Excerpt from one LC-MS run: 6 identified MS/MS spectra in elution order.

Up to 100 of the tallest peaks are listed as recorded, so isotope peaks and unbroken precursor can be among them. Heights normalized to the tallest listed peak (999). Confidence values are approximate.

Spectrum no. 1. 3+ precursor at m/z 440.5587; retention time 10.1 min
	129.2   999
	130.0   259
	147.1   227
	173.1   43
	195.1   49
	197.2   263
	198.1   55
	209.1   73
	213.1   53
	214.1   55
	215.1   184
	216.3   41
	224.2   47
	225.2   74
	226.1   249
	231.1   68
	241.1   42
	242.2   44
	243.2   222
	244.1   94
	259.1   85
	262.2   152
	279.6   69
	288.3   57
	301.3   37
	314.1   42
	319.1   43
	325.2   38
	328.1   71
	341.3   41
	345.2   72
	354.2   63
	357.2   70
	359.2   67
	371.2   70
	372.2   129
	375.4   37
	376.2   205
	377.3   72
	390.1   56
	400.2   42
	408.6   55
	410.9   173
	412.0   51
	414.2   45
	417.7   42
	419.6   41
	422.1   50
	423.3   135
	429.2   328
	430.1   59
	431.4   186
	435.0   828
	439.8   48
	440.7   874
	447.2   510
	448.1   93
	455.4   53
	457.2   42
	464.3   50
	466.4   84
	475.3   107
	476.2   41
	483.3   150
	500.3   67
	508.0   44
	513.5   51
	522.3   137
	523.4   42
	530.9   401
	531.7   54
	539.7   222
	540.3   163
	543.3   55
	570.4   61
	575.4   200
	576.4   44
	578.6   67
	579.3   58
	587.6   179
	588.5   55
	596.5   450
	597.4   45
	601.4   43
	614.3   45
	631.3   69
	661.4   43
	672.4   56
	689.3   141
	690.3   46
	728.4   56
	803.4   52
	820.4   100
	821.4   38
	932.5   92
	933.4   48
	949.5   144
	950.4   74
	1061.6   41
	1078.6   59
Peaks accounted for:
147.1 → y1
262.2 → y2
376.2 → y3
447.2 → y4
575.4 → y5
288.3 → y5^2+
689.3 → y6
345.2 → y6^2+
820.4 → y7
410.9 → y7^2+
949.5 → y8
475.3 → y8^2+
1078.6 → y9
539.7 → y9^2+
596.5 → y10^2+
242.2 → b2
371.2 → b3
500.3 → b4
631.3 → b5
129.2 → y1-18
359.2 → y3-17
932.5 → y8-17
466.4 → y8-18^2+
530.9 → y9-18^2+
225.2 → b2-17
483.3 → b4-17
587.6 → b10^2+ or y10-18^2+
377.3 → y3 13C
448.1 → y4 13C
576.4 → y5 13C
690.3 → y6 13C
821.4 → y7 13C
933.4 → y8-17 13C
950.4 → y8 13C
Proposed sequence: KIEEMNKANDK - high
Precursor error: -0.6 ppm
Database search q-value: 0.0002
Organism: Ruminiclostridium cellulolyticum

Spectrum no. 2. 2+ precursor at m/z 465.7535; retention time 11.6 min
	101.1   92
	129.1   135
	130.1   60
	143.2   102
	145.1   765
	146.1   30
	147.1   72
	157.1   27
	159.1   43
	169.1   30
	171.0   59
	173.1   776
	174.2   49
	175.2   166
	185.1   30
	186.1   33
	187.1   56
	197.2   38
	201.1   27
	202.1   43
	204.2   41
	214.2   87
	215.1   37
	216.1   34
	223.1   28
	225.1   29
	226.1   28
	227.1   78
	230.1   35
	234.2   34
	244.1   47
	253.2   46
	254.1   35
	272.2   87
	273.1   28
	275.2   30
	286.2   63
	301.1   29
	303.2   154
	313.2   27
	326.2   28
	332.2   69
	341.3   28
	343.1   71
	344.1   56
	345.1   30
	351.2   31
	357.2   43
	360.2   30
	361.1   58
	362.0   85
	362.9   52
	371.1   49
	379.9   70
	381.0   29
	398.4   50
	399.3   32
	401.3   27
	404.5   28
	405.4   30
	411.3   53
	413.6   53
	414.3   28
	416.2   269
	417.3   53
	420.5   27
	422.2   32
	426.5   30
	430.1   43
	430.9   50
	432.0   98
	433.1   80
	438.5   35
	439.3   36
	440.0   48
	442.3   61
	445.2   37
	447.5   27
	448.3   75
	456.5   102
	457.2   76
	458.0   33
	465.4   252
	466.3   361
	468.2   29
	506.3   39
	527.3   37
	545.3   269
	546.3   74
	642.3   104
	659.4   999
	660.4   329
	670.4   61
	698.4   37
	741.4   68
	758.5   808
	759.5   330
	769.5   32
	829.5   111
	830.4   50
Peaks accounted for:
175.2 → y1
303.2 → y2
416.2 → y3
545.3 → y4
659.4 → y5
758.5 → y6
829.5 → y7
173.1 → b2
272.2 → b3
157.1 → y1-18
286.2 → y2-17
527.3 → y4-18
642.3 → y5-17
741.4 → y6-17
145.1 → a2
456.5 → precursor-18^2+
417.3 → y3 13C
546.3 → y4 13C
660.4 → y5 13C
759.5 → y6 13C
830.4 → y7 13C
Proposed sequence: TAVNEIQR - high
Precursor error: -0.6 ppm
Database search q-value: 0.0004
Organism: Ruminiclostridium cellulolyticum

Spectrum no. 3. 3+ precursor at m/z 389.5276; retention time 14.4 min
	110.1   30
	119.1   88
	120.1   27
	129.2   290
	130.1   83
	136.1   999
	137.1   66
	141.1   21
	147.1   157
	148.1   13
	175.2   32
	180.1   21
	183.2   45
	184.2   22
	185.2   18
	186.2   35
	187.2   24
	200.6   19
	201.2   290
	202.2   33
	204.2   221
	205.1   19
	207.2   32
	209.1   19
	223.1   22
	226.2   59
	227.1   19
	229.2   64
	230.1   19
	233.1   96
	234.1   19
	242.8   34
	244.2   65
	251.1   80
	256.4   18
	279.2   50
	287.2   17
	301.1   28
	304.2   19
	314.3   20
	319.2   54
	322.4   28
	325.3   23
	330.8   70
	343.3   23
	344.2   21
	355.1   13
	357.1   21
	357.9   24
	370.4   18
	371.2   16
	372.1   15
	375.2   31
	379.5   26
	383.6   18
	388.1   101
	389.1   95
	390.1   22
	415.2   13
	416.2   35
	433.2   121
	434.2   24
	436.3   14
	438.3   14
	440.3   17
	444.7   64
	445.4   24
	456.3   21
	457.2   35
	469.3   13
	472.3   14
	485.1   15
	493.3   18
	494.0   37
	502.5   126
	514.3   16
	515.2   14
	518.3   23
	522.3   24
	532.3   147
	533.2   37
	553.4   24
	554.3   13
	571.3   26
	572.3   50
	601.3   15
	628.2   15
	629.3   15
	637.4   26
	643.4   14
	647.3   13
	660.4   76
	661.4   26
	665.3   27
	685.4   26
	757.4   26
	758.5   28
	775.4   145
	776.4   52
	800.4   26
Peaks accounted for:
147.1 → y1
204.2 → y2
319.2 → y3
433.2 → y4
532.3 → y5
660.4 → y6
330.8 → y6^2+
775.4 → y7
444.7 → y8^2+
502.5 → y9^2+
279.2 → b2
129.2 → y1-18
186.2 → y2-18
301.1 → y3-18
251.1 → a2
136.1 → imm. Y
434.2 → y4 13C
533.2 → y5 13C
661.4 → y6 13C
776.4 → y7 13C
Proposed sequence: YDLDKVNDGK - high
Precursor error: -0.5 ppm
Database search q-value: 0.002
Organism: Ruminiclostridium cellulolyticum

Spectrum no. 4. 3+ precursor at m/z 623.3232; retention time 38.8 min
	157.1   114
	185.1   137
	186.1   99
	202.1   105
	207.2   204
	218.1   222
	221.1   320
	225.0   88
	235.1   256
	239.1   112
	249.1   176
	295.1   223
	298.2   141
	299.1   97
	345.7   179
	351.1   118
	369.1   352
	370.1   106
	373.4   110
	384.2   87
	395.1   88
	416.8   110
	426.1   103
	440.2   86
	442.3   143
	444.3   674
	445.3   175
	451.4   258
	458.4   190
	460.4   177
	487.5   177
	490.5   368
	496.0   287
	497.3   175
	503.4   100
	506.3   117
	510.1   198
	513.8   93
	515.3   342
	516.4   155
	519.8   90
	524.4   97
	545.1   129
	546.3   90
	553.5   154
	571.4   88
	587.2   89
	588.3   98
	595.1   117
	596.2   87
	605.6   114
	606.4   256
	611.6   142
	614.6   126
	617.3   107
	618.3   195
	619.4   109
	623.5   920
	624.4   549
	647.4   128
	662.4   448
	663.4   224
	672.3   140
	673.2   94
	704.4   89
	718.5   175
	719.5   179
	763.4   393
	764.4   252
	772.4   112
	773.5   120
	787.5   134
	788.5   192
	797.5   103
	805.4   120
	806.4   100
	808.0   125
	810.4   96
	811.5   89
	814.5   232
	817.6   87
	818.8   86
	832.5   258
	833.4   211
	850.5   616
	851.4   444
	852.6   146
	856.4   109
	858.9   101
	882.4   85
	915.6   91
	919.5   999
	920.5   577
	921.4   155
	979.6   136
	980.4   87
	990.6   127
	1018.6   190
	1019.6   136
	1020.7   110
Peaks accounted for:
218.1 → y2
444.3 → y4
515.3 → y5
662.4 → y6
763.4 → y7
850.5 → y8
817.6 → y15^2+
235.1 → b2
506.3 → b4
718.5 → b6
805.4 → b7
919.5 → b8
460.4 → b8^2+
1018.6 → b9
553.5 → b10^2+
497.3 → y5-18
788.5 → b7-17
207.2 → a2
445.3 → y4 13C
516.4 → y5 13C
663.4 → y6 13C
764.4 → y7 13C
920.5 → b8 13C
1019.6 → b9 13C
Proposed sequence: FSDRIVSNVSTFAPEAK - high
Precursor error: +0.1 ppm
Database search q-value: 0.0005
Organism: Ruminiclostridium cellulolyticum

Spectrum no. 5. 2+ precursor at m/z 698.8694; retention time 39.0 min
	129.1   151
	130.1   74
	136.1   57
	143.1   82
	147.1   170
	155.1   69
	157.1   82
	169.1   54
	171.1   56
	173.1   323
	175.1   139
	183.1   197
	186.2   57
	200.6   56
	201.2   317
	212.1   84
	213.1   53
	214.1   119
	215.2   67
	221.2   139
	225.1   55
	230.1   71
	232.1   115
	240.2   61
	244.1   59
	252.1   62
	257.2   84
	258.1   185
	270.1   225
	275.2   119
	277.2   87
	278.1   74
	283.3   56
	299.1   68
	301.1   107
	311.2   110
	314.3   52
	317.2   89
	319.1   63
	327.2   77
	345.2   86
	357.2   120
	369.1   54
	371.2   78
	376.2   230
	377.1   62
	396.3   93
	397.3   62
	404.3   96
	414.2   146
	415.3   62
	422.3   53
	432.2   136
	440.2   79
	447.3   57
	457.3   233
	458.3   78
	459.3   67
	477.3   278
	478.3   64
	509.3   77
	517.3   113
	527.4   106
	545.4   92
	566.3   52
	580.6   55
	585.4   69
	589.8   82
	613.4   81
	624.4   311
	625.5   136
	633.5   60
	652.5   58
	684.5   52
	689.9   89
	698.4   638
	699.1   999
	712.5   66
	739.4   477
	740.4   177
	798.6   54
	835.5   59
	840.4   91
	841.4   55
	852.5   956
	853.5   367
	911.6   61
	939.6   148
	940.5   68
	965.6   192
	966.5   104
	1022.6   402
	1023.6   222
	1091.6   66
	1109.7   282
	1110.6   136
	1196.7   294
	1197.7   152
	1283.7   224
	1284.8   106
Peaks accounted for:
147.1 → y1
275.2 → y2
376.2 → y3
477.3 → y4
624.4 → y5
739.4 → y6
852.5 → y7
965.6 → y8
1022.6 → y9
1109.7 → y10
1196.7 → y11
1283.7 → y12
201.2 → b2
432.2 → b5
545.4 → b6
257.2 → y2-18
835.5 → y7-17
1091.6 → y10-18
183.1 → b2-18
270.1 → b3-18
357.2 → b4-18
414.2 → b5-18
527.4 → b6-18
173.1 → a2
404.3 → a5
517.3 → a6
689.9 → precursor-18^2+
377.1 → y3 13C
478.3 → y4 13C
625.5 → y5 13C
740.4 → y6 13C
853.5 → y7 13C
966.5 → y8 13C
1023.6 → y9 13C
1110.6 → y10 13C
1197.7 → y11 13C
1284.8 → y12 13C
Proposed sequence: LSSSGILDFTTQK - high
Precursor error: -0.2 ppm
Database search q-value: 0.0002
Organism: Ruminiclostridium cellulolyticum

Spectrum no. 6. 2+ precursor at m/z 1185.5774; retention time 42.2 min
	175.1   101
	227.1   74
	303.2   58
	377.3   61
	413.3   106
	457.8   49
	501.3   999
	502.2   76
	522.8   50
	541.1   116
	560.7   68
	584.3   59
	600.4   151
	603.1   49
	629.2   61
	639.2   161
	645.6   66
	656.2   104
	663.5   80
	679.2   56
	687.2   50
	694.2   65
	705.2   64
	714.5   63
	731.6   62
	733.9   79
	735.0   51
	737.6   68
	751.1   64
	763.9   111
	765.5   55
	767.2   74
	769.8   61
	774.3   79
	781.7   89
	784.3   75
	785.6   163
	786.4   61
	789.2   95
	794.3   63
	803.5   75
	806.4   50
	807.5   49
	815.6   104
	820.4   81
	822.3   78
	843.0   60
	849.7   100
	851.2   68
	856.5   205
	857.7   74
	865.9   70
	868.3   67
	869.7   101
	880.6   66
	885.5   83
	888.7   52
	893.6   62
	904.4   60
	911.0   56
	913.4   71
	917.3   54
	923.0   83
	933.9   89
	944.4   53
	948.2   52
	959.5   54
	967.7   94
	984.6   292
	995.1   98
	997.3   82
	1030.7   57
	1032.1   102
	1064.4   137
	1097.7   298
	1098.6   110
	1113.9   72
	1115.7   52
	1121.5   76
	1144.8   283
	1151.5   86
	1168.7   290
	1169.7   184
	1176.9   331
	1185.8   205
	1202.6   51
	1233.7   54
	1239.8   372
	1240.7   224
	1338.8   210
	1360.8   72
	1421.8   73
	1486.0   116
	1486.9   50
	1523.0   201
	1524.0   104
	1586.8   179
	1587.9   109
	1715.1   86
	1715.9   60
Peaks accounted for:
175.1 → y1
303.2 → y2
501.3 → y4
600.4 → y5
785.6 → y7
856.5 → y8
984.6 → y9
1097.7 → y10
1168.7 → y11
1239.8 → y12
1338.8 → y13
1486.0 → y14
1586.8 → y15
1064.4 → y19^2+
656.2 → b5
784.3 → b6
885.5 → b7
1202.6 → b10
227.1 → b2-17
639.2 → b5-17
868.3 → b7-17
1176.9 → precursor-18^2+
502.2 → y4 13C
786.4 → y7 13C
857.7 → y8 13C
1098.6 → y10 13C
1169.7 → y11 13C
1240.7 → y12 13C
1486.9 → y14 13C
1587.9 → y15 13C
Proposed sequence: QDPEWQTM[+15.9949]VAALQAGQVPTQR - high
Precursor error: -1.3 ppm
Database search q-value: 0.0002
Organism: Ruminiclostridium cellulolyticum

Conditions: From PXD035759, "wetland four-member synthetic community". The sample: organism: Ruminiclostridium cellulolyticum + Desulfovibrio vulgaris + Methanospirillum hungatei + Methanosaeta concilii; strain: H10 + Hildenborough + JF-1 + GP6; material: cells (quad-culture cell pellet); medium: modified VM medium with 10 g/L cellulose. The protease here was trypsin. Note that the data were acquired on LTQ Orbitrap Elite with HCD fragmentation. Fragment m/z values are accurate only to about 0.5.